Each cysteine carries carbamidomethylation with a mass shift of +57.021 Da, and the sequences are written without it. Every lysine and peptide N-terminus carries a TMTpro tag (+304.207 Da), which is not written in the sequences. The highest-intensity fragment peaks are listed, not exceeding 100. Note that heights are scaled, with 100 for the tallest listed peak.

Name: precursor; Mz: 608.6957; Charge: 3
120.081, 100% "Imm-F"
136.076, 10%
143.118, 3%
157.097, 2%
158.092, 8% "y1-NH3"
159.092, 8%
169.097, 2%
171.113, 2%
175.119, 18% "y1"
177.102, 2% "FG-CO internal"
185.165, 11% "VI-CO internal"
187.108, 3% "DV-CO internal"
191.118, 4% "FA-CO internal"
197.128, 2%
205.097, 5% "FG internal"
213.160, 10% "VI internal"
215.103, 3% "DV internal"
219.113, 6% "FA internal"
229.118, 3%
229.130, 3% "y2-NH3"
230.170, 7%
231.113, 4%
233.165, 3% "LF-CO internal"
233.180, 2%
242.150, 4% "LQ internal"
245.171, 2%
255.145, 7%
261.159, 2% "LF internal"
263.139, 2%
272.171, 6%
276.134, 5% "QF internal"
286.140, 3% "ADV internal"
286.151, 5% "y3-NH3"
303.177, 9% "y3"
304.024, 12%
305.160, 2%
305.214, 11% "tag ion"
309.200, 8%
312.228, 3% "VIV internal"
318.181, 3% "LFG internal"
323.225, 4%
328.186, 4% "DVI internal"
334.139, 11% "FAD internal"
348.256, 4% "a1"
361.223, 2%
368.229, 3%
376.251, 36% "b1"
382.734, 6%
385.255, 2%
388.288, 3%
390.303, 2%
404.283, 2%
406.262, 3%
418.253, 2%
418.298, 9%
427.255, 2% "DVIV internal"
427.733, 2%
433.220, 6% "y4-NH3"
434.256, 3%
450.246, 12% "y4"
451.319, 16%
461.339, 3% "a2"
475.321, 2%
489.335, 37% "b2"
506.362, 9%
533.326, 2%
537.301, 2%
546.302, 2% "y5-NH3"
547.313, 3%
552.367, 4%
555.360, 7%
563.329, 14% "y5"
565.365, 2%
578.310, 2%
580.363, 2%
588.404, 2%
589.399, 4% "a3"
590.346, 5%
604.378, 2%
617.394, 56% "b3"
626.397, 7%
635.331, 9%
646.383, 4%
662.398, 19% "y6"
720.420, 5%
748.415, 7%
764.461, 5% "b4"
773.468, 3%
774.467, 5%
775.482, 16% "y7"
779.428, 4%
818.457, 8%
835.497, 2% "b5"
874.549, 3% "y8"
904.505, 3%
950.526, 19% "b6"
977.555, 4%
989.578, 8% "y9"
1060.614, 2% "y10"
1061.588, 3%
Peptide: ALQFADVIVLFGAR
Chance of being right: 99%
Close rivals: none
Mods: only the fixed ones; Molecular formula: C80[13C]7H139N19[15N]2O21; Monoisotopic mass: 1823.0630 Da; Mass error: +1.2 ppm; Share of listed intensity explained: 66%; Cleavages seen: 12 of 13; Protein's organism: Rattus norvegicus; Neutral mass: 1823.065 Da; Residues the ladder does not order: G12-A13

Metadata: Organism of origin: Rattus norvegicus. Recorded for this sample: strain: Wistar (RjHan:WI), male; material: liver; fraction: 1. The digesting enzyme was trypsin. Acquired on Q Exactive HF with HCD.